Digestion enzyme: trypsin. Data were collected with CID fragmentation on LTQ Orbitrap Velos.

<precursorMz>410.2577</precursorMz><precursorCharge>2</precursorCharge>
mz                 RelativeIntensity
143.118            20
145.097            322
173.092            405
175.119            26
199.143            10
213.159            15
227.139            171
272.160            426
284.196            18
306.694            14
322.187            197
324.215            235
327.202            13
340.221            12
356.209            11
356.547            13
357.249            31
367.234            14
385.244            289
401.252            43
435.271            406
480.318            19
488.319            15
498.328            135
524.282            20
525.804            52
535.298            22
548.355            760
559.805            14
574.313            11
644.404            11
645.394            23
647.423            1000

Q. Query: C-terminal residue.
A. Arginine, written R.

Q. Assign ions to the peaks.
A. 175.119 [y1], 322.187 [y2], 435.271 [y3], 548.355 [y4], 647.423 [y5], 324.215 [y5++], 173.092 [b2], 272.160 [b3], 385.244 [b4], 498.328 [b5], 645.394 [b6], 367.234 [b4-H2O], 480.318 [b5-H2O], 145.097 [a2], 357.249 [a4], 401.252 [p-H2O++], 213.159 [int(VL)], 284.196 [int(AVL)]

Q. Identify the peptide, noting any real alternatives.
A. TAVLIFR
Estimated probability: 99%

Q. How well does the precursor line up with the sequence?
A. Taking 410.2580 as the calculated m/z, the error equals -0.7 ppm.

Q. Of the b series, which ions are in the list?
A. b2, b3, b4, b5 and b6.

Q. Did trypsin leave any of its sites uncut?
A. No.